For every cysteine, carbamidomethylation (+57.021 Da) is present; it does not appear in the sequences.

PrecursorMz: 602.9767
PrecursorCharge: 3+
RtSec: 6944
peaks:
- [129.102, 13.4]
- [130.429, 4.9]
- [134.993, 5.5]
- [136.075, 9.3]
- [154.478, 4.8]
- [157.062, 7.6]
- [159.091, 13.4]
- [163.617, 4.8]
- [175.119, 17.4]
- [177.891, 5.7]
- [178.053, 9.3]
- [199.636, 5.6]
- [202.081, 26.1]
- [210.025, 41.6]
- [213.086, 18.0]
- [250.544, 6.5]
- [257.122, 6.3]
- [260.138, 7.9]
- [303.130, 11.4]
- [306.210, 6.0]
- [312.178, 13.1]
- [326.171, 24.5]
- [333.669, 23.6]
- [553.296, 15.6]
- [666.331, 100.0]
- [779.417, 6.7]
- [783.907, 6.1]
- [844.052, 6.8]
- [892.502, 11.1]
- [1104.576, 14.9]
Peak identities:
* 175.119 = y1 +R
* 312.178 = y2 +H
* 666.331 = y5 +PQE
* 333.669 = y5++
* 779.417 = y6 +I
* 892.502 = y7 +L
* 1104.576 = y9 +PD
* 202.081 = b2 +SN
* 303.130 = b3 +T
* 213.086 = int(PD)
* 326.171 = int(PDL)
* 159.091 = imm. W
ID: SNTWLTPDLIPQEHR (99%)
Formula: C80H123N23O25 | Theoretical neutral mass: 1805.9060 Da | Intensity explained: 63% | Backbone bonds with an ion: 8 of 14 | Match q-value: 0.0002 | Stretches of unproven order: S1-N2, W4-T6, P7-D8, P11-E13

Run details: The study covers Leishmania tarentolae and Trypanosoma cruzi cruzi. Digestion was done with trypsin. The experiment used Q Exactive as its mass spectrometer.